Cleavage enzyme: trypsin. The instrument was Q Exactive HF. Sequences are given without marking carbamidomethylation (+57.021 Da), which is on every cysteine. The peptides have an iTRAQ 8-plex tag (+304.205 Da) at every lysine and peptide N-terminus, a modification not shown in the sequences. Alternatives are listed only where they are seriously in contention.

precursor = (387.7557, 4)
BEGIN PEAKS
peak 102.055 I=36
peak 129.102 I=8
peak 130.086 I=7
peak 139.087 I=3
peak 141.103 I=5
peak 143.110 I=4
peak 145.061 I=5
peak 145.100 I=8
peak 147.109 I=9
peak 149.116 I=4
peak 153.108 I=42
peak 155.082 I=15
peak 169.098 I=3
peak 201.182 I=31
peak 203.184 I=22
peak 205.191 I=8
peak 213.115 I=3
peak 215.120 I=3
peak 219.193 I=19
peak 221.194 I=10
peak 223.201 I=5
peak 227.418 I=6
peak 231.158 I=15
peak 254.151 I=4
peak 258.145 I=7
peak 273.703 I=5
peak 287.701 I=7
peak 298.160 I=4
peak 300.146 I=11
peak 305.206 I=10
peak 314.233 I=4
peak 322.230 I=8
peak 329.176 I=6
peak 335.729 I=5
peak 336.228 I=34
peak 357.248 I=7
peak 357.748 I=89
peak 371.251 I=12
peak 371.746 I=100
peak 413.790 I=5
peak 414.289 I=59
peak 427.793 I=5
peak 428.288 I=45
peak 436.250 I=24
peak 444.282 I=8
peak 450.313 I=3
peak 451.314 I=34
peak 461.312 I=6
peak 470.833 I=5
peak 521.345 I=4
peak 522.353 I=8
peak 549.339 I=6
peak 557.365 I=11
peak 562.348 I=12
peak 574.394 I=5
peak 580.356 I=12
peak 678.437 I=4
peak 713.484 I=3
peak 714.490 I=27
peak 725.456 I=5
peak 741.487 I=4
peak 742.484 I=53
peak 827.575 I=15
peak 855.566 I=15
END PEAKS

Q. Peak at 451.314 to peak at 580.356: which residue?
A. The observed gap, 129.042, agrees with the residue mass of glutamate (E), 129.043.

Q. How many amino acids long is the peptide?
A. It contains 8 residues.

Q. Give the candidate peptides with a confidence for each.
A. RLPALLEK
Certainty: firm, 99%

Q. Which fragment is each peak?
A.
imm E 102.055
b1^2 231.158
b2^2 287.701
b3^2 336.228
b4^2 371.746
b5^2 428.288
y1 451.314
b1 461.312
b2-NH3 557.365
y2-H2O 562.348
b2 574.394
y2 580.356
a4 714.490
b4-NH3 725.456
b4 742.484
a5 827.575
b5 855.566

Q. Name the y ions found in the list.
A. y1 and y2.